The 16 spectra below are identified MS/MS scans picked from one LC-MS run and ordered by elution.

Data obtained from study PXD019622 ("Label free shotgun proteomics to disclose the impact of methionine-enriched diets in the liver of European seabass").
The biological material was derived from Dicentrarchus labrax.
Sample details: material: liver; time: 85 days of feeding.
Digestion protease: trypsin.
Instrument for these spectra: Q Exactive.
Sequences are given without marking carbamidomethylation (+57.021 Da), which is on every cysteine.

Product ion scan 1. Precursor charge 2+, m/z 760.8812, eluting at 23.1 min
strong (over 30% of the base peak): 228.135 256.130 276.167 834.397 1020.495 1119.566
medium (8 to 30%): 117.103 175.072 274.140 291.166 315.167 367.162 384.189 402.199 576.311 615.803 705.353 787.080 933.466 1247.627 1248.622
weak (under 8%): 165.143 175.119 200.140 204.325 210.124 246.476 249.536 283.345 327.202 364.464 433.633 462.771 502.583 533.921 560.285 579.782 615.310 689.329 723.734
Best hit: SSVQVSVEEGKDTR
Confidence in the match: secure
Could also be: none in contention
Theoretical neutral mass: 1519.7478 Da; Source protein: Bifunctional glutamate/proline--tRNA ligase (eprs1, A0A8C4NRT5); Location: 25-38; Species: Dicentrarchus labrax
Ions assigned: 175.072 = b2, 175.119 = y1, 200.140 = VQ-CO internal, 228.135 = VQ internal, 256.130 = b3-H2O, 274.140 = b3, 276.167 = y2, 315.167 = SVQ internal, 327.202 = VQV internal, 384.189 = b4-H2O, 402.199 = b4, 560.285 = y10^2, 576.311 = y5, 615.310 = y11-H2O^2, 615.803 = y11-NH3^2, 705.353 = y6, 834.397 = y7, 933.466 = y8, 1020.495 = y9, 1119.566 = y10, 1247.627 = y11, 1248.622 = y11+i

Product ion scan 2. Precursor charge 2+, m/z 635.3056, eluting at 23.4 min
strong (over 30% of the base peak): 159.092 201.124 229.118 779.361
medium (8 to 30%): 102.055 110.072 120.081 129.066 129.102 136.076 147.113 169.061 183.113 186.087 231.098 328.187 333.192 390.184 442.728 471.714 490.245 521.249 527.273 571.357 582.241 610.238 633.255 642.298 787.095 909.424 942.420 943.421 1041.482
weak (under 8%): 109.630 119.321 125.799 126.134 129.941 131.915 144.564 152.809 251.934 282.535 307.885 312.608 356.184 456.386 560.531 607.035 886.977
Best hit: VEVYHDGHWK
Confidence in the match: secure
Could also be: none in contention
Theoretical neutral mass: 1268.5938 Da; Source protein: Soluble scavenger receptor cysteine-rich domain-containing protein SSC5D (LOC127367859, A0A8C4EB76); Location: 150-159; Species: Dicentrarchus labrax
Ions assigned: 102.055 = imm. E, 110.072 = imm. H, 129.102 = y1-H2O, 136.076 = imm. Y, 147.113 = y1, 159.092 = imm. W, 201.124 = a2, 229.118 = b2, 328.187 = b3, 333.192 = y2, 390.184 = y6^2, 471.714 = y7^2, 521.249 = y8^2, 527.273 = y4, 642.298 = y5, 779.361 = y6, 942.420 = y7, 943.421 = y7+i, 1041.482 = y8

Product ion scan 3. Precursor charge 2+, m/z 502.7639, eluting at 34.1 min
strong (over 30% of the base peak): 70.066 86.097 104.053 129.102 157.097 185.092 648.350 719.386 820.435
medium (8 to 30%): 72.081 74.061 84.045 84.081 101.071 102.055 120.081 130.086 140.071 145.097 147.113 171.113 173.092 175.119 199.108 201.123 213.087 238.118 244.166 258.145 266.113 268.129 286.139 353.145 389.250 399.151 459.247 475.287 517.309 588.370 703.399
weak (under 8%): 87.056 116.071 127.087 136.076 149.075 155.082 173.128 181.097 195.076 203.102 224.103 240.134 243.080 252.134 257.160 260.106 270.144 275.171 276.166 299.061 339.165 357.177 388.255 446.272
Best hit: SPTAMQLTR
Confidence in the match: secure
Could also be: none in contention
Theoretical neutral mass: 1003.5121 Da; Source protein: Mitochondrial glutamate carrier 1 (slc25a22a, A0A8P4G680); Location: 173-181; Species: Dicentrarchus labrax
Ions assigned: 70.066 = imm. P, 74.061 = imm. T, 84.045 = imm. Q-NH3, 86.097 = imm. L/I, 101.071 = imm. Q, 104.053 = imm. M, 145.097 = TA-CO internal, 155.082 = TA-H2O internal, 157.097 = a2, 171.113 = PT-CO internal, 173.092 = TA internal, 175.119 = y1, 181.097 = PT-H2O internal, 185.092 = b2, 199.108 = PT internal, 252.134 = PTA-H2O internal, 258.145 = a3, 260.106 = MQ internal, 268.129 = b3-H2O, 270.144 = PTA internal, 276.166 = y2, 286.139 = b3, 339.165 = b4-H2O, 357.177 = b4, 389.250 = y3, 459.247 = y8^2, 517.309 = y4, 648.350 = y5, 719.386 = y6, 820.435 = y7

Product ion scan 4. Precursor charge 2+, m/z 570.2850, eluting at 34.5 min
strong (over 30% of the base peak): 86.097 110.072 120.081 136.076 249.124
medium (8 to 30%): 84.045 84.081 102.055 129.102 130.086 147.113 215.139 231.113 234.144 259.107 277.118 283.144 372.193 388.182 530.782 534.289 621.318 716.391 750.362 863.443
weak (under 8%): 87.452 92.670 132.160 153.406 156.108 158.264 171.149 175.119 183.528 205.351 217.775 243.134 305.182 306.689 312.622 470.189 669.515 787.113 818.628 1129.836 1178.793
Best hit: EFLESTQASK
Confidence in the match: secure
Could also be: none in contention
Theoretical neutral mass: 1138.5506 Da; Source protein: Leucine-rich repeat-containing protein 59 (lrrc59, A0A8P4G9U0); Location: 313-322; Species: Dicentrarchus labrax
Ions assigned: 84.045 = imm. E-H2O, 84.081 = imm. K-NH3, 86.097 = imm. L/I, 102.055 = a1, 120.081 = imm. F, 129.102 = y1-H2O, 130.086 = y1-NH3, 147.113 = y1, 215.139 = LE-CO internal, 234.144 = y2, 243.134 = LE internal, 249.124 = a2, 259.107 = b2-H2O, 277.118 = b2, 305.182 = y3, 372.193 = b3-H2O, 388.182 = STQA internal, 534.289 = y5, 621.318 = y6, 750.362 = y7, 863.443 = y8

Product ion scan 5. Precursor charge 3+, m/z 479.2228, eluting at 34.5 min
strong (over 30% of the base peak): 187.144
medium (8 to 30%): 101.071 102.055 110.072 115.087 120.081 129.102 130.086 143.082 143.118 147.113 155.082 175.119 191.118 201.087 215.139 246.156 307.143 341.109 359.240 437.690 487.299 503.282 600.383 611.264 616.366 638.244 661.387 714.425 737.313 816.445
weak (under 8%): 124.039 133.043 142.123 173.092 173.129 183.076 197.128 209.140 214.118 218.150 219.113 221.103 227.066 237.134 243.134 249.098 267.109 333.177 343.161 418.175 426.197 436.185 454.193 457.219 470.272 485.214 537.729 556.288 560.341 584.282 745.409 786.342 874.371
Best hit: TIFAEHVSDECK
Confidence in the match: secure
Could also be: none in contention
Theoretical neutral mass: 1434.6449 Da; Source protein: Large ribosomal subunit protein uL3 (rpl3, A0A8C4I257); Location: 109-120; Species: Dicentrarchus labrax
Ions assigned: 102.055 = imm. E, 110.072 = imm. H, 120.081 = imm. F, 129.102 = y1-H2O, 130.086 = y1-NH3, 133.043 = imm. C(cam), 147.113 = y1, 173.092 = AE-CO internal, 183.076 = AE-H2O internal, 187.144 = a2, 191.118 = FA-CO internal, 197.128 = b2-H2O, 201.087 = AE internal, 209.140 = HV-CO internal, 215.139 = b2, 219.113 = FA internal, 237.134 = HV internal, 249.098 = EH-H2O internal, 267.109 = EH internal, 307.143 = y2, 418.175 = y3-H2O, 436.185 = y3, 437.690 = y7^2, 485.214 = FAEH internal, 537.729 = y9^2, 611.264 = y10^2, 638.244 = y5, 737.313 = y6, 874.371 = y7
Probably co-isolated: EDNLQLAR (2+), giving 175.119 = y1, 246.156 = y2, 359.240 = y3, 487.299 = y4, 600.383 = y5, 714.425 = y6

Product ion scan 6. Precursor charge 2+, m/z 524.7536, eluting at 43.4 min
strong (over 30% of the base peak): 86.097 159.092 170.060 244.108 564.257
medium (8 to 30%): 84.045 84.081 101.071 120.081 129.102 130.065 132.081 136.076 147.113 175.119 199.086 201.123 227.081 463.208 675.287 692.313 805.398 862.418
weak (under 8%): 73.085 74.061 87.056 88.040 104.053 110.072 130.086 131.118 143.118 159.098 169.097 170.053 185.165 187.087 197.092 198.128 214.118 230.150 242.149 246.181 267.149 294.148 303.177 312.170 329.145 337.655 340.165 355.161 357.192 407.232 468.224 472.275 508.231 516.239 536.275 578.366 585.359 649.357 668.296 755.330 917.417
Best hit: WGLQTCQR
Confidence in the match: secure
Could also be: none in contention
Theoretical neutral mass: 1047.4920 Da; Source protein: Homogentisate 1,2-dioxygenase (hgd, A0A8C4HIJ2); Location: 423-430; Species: Dicentrarchus labrax
Ions assigned: 74.061 = imm. T, 84.045 = imm. Q-NH3, 86.097 = imm. L/I, 101.071 = imm. Q, 159.092 = imm. W, 175.119 = y1, 242.149 = LQ internal, 244.108 = b2, 303.177 = y2, 337.655 = y5-H2O^2, 357.192 = b3, 463.208 = y3, 468.224 = b4-NH3, 516.239 = precursor-NH3^2, 564.257 = y4, 675.287 = y5-NH3, 692.313 = y5, 805.398 = y6, 862.418 = y7

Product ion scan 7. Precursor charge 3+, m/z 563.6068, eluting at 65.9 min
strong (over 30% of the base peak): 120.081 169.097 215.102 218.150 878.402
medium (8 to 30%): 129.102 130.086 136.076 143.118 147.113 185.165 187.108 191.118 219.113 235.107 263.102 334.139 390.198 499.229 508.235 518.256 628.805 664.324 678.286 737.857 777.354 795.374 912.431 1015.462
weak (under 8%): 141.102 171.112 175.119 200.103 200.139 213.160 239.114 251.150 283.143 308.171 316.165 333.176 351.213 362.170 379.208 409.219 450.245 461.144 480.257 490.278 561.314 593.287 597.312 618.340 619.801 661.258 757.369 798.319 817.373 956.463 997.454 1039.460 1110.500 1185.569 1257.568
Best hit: VDFAAGLHTVCGAGDAK
Confidence in the match: secure
Could also be: none in contention
Theoretical neutral mass: 1687.7988 Da; Source protein: Homogentisate 1,2-dioxygenase (hgd, A0A8C4HIJ2); Location: 122-138; Species: Dicentrarchus labrax
Ions assigned: 120.081 = imm. F, 129.102 = y1-H2O, 130.086 = y1-NH3, 143.118 = GL-CO internal, 147.113 = y1, 171.112 = GL internal, 187.108 = a2, 191.118 = FA-CO internal, 200.103 = AAG internal, 200.139 = y2-H2O, 215.102 = b2, 218.150 = y2, 219.113 = FA internal, 235.107 = DF-CO internal, 239.114 = HT internal, 251.150 = LH internal, 263.102 = DF internal, 308.171 = GLH internal, 333.176 = y3, 334.139 = DFA internal, 362.170 = b3, 379.208 = AGLH internal, 390.198 = y4, 409.219 = GLHT internal, 499.229 = y10-H2O^2, 508.235 = y10^2, 518.256 = y6, 593.287 = y12^2, 619.801 = y13-H2O^2, 628.805 = y13^2, 661.258 = y7-NH3, 664.324 = y14^2, 678.286 = y7, 737.857 = y15^2, 777.354 = y8, 795.374 = y16^2, 878.402 = y9, 997.454 = y10-H2O, 1015.462 = y10, 1185.569 = y12

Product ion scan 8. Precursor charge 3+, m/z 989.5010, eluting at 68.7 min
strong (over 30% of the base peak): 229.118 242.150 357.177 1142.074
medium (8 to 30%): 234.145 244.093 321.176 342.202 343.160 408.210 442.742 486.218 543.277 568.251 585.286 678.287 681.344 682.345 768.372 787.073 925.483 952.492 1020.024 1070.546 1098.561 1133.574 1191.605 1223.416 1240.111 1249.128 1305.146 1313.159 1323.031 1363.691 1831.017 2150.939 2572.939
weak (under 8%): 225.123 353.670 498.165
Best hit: VEIQDVSGTTSAVRPSASTQALSSSVSSSK
Confidence in the match: probable
Could also be: none in contention
Theoretical neutral mass: 2965.4840 Da; Source protein: DNA damage-binding protein 1 (ddb1, A0A8C4I7V8); Location: 740-769; Species: Dicentrarchus labrax
Ions assigned: 229.118 = b2, 234.145 = y2, 242.150 = IQ internal, 244.093 = QD internal, 321.176 = y3, 342.202 = b3, 343.160 = QDV internal, 357.177 = IQD internal, 408.210 = y4, 486.218 = EIQD internal, 585.286 = b5, 681.344 = y7, 768.372 = y8, 925.483 = y19^2, 952.492 = y10, 1098.561 = y23^2, 1133.574 = y24-NH3^2, 1142.074 = y24^2, 1191.605 = y25^2, 1240.111 = y26-H2O^2, 1249.128 = y26^2, 1313.159 = y27^2

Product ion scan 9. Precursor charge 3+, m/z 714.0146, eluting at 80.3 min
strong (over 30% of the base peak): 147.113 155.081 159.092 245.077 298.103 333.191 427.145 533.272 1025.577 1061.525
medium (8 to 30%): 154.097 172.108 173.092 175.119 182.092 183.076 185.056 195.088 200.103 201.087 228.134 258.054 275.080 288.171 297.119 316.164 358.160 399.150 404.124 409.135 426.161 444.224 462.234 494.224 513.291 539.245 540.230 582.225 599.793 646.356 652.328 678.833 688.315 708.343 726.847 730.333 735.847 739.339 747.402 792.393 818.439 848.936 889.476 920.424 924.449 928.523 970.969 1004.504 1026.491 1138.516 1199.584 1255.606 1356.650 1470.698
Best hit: QADELINTGHGDAATIAEWK
Confidence in the match: secure
Could also be: none in contention
Theoretical neutral mass: 2139.0233 Da; Source protein: Spectrin beta chain (LOC127373463, A0A8C4HQD9); Location: 1791-1810; Species: Dicentrarchus labrax
Ions assigned: 147.113 = y1, 155.081 = AT-H2O internal, 159.092 = imm. W, 172.108 = a2, 173.092 = AT internal, 182.092 = b2-H2O, 183.076 = b2-NH3, 195.088 = GH internal, 200.103 = b2, 201.087 = AE internal, 228.134 = IN internal, 245.077 = DE internal, 297.119 = b3-H2O, 298.103 = b3-NH3, 316.164 = y2-NH3, 333.191 = y2, 358.160 = DEL internal, 426.161 = b4-H2O, 427.145 = b4-NH3, 444.224 = y3-H2O, 462.234 = y3, 533.272 = y4, 539.245 = b5-H2O, 540.230 = b5-NH3, 599.793 = y11^2, 646.356 = y5, 652.328 = b6-H2O, 678.833 = y13^2, 688.315 = b14-H2O^2, 708.343 = precursor-NH3^3, 726.847 = y14-H2O^2, 735.847 = y14^2, 747.402 = y6, 792.393 = y15^2, 818.439 = y7, 848.936 = y16^2, 889.476 = y8, 924.449 = b9-H2O, 970.969 = y18^2, 1004.504 = y9, 1061.525 = y10, 1255.606 = y12, 1356.650 = y13, 1470.698 = y14

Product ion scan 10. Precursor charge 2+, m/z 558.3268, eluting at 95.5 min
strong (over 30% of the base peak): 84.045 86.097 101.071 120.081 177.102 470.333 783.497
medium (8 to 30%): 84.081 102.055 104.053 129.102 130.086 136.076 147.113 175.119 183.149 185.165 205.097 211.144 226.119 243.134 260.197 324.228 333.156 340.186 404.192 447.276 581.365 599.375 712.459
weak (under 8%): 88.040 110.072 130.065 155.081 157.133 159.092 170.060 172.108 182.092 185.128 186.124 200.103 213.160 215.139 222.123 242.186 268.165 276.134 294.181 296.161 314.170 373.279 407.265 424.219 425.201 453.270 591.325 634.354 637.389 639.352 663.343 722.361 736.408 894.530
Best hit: GFQALEPILK
Confidence in the match: secure
Could also be: none in contention
Theoretical neutral mass: 1114.6386 Da; Source protein: Maleylacetoacetate isomerase (gstz1, A0A8P4G375); Location: 138-147; Species: Dicentrarchus labrax
Ions assigned: 84.045 = imm. E-H2O, 84.081 = imm. K-NH3, 86.097 = imm. L/I, 101.071 = imm. Q, 102.055 = imm. E, 120.081 = imm. F, 129.102 = y1-H2O, 130.086 = y1-NH3, 147.113 = y1, 157.133 = AL-CO internal, 172.108 = QA-CO internal, 177.102 = a2, 183.149 = PI-CO internal, 185.128 = AL internal, 200.103 = QA internal, 205.097 = b2, 211.144 = PI internal, 215.139 = LE-CO internal, 242.186 = y2-H2O, 243.134 = LE internal, 260.197 = y2, 276.134 = FQ internal, 296.161 = ALE-H2O internal, 314.170 = ALE internal, 324.228 = PIL internal, 333.156 = b3, 340.186 = LEP internal, 373.279 = y3, 404.192 = b4, 447.276 = y8-H2O^2, 453.270 = LEPI internal, 470.333 = y4, 581.365 = y5-H2O, 599.375 = y5, 712.459 = y6, 783.497 = y7, 894.530 = y8-NH3

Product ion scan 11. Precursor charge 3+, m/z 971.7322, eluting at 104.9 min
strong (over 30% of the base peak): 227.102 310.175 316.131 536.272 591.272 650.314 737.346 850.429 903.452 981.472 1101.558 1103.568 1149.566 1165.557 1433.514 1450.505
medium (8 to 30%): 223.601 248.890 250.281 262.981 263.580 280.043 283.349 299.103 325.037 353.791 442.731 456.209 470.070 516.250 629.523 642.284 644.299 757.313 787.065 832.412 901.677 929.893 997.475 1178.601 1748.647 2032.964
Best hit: KPDDWDEDMDGEWEPAM(+15.99)ISNPEYK
Confidence in the match: probable
Could also be: none in contention
Theoretical neutral mass: 2912.1793 Da
Ions assigned: 227.102 = EP internal, 310.175 = y2, 316.131 = EW internal, 456.209 = b4, 516.250 = PAM(+15.99)IS internal, 536.272 = y4, 642.284 = b5, 650.314 = y5, 737.346 = y6, 757.313 = b6, 832.412 = y7-H2O, 850.429 = y7, 997.475 = y8, 1101.558 = y10-CH4SO, 1165.557 = y10, 1433.514 = b12, 1748.647 = b14

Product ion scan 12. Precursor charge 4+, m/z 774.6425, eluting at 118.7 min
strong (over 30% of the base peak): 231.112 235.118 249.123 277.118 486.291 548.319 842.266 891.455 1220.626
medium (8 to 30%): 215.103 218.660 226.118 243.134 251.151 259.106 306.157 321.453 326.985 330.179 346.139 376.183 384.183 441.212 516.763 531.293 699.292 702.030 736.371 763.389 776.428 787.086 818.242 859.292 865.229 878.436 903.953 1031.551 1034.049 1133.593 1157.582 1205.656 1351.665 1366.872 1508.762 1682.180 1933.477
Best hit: EFVTAPHWAHLDIAGVMSNKDEVPYLR
Confidence in the match: probable
Could also be: none in contention
Theoretical neutral mass: 3094.5335 Da; Source protein: Cytosol aminopeptidase (lap3, A0A8P4GE50); Location: 470-496; Species: Dicentrarchus labrax
Ions assigned: 235.118 = PH internal, 249.123 = a2, 251.151 = HL internal, 259.106 = b2-H2O, 277.118 = b2, 306.157 = APH internal, 330.179 = SNK internal, 376.183 = b3, 531.293 = y4-NH3, 548.319 = y4, 776.428 = y6, 891.455 = y7, 903.953 = y16^2, 1133.593 = y9, 1157.582 = y20^2, 1220.626 = y10, 1351.665 = y11

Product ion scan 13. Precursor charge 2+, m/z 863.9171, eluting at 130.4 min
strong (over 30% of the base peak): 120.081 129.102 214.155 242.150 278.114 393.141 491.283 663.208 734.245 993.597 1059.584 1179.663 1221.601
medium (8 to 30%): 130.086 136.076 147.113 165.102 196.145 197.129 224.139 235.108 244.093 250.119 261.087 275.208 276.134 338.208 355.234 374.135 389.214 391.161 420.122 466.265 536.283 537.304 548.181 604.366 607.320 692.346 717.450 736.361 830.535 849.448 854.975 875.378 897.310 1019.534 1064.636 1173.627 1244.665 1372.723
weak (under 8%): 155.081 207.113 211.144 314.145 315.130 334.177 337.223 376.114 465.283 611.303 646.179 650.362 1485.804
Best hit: NYDLPGDFLSEELSK
Confidence in the match: probable
Could also be: none in contention
Theoretical neutral mass: 1725.8097 Da; Source protein: E3 UFM1-protein ligase 1 (ufl1, A0A8C4GM53); Location: 145-159; Species: Dicentrarchus labrax
Ions assigned: 120.081 = imm. F, 129.102 = y1-H2O, 130.086 = y1-NH3, 136.076 = imm. Y, 147.113 = y1, 250.119 = a2, 261.087 = b2-NH3, 278.114 = b2, 376.114 = b3-NH3, 393.141 = b3, 611.303 = y11^2, 692.346 = y6, 1221.601 = y11

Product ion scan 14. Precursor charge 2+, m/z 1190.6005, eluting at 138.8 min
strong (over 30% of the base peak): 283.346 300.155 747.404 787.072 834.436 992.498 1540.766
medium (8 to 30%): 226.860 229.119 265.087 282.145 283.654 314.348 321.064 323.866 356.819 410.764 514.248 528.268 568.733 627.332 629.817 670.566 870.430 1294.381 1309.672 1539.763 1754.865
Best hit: EVALDVVDTEFAVSASPEVFQK
Confidence in the match: probable
Could also be: none in contention
Theoretical neutral mass: 2379.1846 Da; Source protein: Protein disulfide-isomerase (pdia2, A0A8C4IP19); Location: 222-243; Species: Dicentrarchus labrax
Ions assigned: 229.119 = b2, 282.145 = b3-H2O, 300.155 = b3, 528.268 = b5, 627.332 = b6, 747.404 = y6, 834.436 = y7, 992.498 = y9, 1309.672 = y12, 1539.763 = y14, 1540.766 = y14+i

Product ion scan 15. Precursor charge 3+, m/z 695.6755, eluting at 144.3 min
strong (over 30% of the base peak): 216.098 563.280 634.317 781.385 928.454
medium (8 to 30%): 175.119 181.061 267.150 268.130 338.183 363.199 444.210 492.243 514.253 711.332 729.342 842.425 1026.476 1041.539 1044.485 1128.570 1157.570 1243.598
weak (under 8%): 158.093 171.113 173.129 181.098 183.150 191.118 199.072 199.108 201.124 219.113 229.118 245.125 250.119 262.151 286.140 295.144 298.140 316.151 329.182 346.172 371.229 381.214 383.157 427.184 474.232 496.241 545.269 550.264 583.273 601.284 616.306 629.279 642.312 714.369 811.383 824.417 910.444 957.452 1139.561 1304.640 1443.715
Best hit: SQLDPTSIDSLFFAAETSR
Confidence in the match: secure
Could also be: none in contention
Theoretical neutral mass: 2084.0062 Da; Source protein: Dolichyl-diphosphooligosaccharide--protein glycosyltransferase subunit 2 (rpn2, A0A8C4FDG4); Location: 91-109; Species: Dicentrarchus labrax
Ions assigned: 158.093 = y1-NH3, 171.113 = PT-CO internal, 173.129 = SI-CO internal, 175.119 = y1, 181.098 = PT-H2O internal, 191.118 = FA-CO internal, 199.072 = b2-NH3, 199.108 = PT internal, 201.124 = SI internal, 216.098 = b2, 219.113 = FA internal, 229.118 = LD internal, 245.125 = y2-NH3, 262.151 = y2, 267.150 = FF-CO internal, 268.130 = PTS-H2O internal, 286.140 = PTS internal, 295.144 = FF internal, 298.140 = SID-H2O internal, 316.151 = SID internal, 329.182 = b3, 346.172 = y3-NH3, 363.199 = y3, 427.184 = b4-NH3, 444.210 = b4, 474.232 = y4-H2O, 492.243 = y4, 514.253 = PTSID internal, 545.269 = y5-H2O, 563.280 = y5, 601.284 = PTSIDS internal, 616.306 = y6-H2O, 634.317 = y6, 642.312 = b6, 711.332 = b7-H2O, 729.342 = b7, 781.385 = y7, 824.417 = b8-H2O, 842.425 = b8, 910.444 = y8-H2O, 928.454 = y8, 957.452 = b9, 1026.476 = b10-H2O, 1041.539 = y9, 1044.485 = b10, 1128.570 = y10, 1139.561 = b11-H2O, 1157.570 = b11, 1243.598 = y11, 1304.640 = b12, 1443.715 = y13

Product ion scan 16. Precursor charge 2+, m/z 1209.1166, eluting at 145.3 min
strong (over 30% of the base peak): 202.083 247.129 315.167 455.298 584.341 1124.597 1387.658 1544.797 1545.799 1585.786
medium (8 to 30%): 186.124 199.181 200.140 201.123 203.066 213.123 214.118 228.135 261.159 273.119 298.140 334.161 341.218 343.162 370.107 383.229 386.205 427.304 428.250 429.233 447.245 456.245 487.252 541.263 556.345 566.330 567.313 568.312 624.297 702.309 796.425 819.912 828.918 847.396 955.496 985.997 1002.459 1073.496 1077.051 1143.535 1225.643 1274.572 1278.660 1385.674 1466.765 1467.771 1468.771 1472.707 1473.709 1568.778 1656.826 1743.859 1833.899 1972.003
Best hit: KINVEPDGTGLTCSLASNILSDL
Confidence in the match: secure
Could also be: none in contention
Theoretical neutral mass: 2416.2156 Da
Ions assigned: 247.129 = y2, 273.119 = ASN internal, 315.167 = SNI internal, 334.161 = y3, 341.218 = NIL internal, 343.162 = NVE internal, 386.205 = LASN internal, 427.304 = a4, 428.250 = SNIL internal, 429.233 = y4-H2O, 447.245 = y4, 455.298 = b4, 456.245 = INVE internal, 541.263 = PDGTGL internal, 556.345 = a5, 566.330 = b5-H2O, 567.313 = b5-NH3, 584.341 = b5, 796.425 = b7, 819.912 = b16-H2O^2, 828.918 = b16^2, 985.997 = b19^2, 1077.051 = b21-H2O^2, 1124.597 = b11, 1225.643 = b12, 1385.674 = b13, 1472.707 = b14, 1473.709 = b14+i, 1585.786 = b15, 1656.826 = b16, 1743.859 = b17, 1833.899 = y18